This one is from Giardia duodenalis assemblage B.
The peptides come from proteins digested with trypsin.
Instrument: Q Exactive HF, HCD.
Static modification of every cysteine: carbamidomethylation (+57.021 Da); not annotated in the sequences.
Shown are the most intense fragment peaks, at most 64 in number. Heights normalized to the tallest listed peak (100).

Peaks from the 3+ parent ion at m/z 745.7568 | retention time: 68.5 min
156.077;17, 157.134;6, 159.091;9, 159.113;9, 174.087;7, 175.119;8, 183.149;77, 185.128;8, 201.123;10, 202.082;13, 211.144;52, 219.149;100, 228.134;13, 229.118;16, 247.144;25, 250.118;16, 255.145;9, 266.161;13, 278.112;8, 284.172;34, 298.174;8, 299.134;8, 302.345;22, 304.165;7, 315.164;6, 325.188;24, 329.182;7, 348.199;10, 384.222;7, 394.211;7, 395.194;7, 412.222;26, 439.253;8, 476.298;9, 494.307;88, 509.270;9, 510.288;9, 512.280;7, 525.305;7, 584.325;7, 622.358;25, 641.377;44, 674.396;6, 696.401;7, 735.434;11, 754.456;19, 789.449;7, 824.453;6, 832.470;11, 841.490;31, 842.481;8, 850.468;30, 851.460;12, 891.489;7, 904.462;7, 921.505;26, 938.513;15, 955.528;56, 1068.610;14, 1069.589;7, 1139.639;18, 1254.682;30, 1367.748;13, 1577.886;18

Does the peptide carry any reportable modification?
Modifications to report: none.

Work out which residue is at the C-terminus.
Residue: lysine (K).

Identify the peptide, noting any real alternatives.
FVPINSPLLDAINSLFPLHK, secure

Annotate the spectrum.
- AI-CO internal, 157.134
- NS-CO internal, 174.087
- PI-CO internal, 183.149
- AI internal, 185.128
- SL internal, 201.123
- NS internal, 202.082
- PI internal, 211.144
- a2, 219.149
- IN internal, 228.134
- LD internal, 229.118
- b2, 247.144
- y2-H2O, 266.161
- y2, 284.172
- SPL internal, 298.174
- NSP internal, 299.134
- INS internal, 315.164
- PIN internal, 325.188
- PLH internal, 348.199
- PLLD internal, 439.253
- y4-H2O, 476.298
- y4, 494.307
- PINSP internal, 509.270
- PLLDA internal, 510.288
- y5, 641.377
- y6, 754.456
- y14 2+, 789.449
- y7-NH3, 824.453
- y7, 841.490
- b8-H2O, 850.468
- b8-NH3, 851.460
- y8-NH3, 938.513
- y8, 955.528
- y9, 1068.610
- y10, 1139.639
- y11, 1254.682
- y12, 1367.748
- y14, 1577.886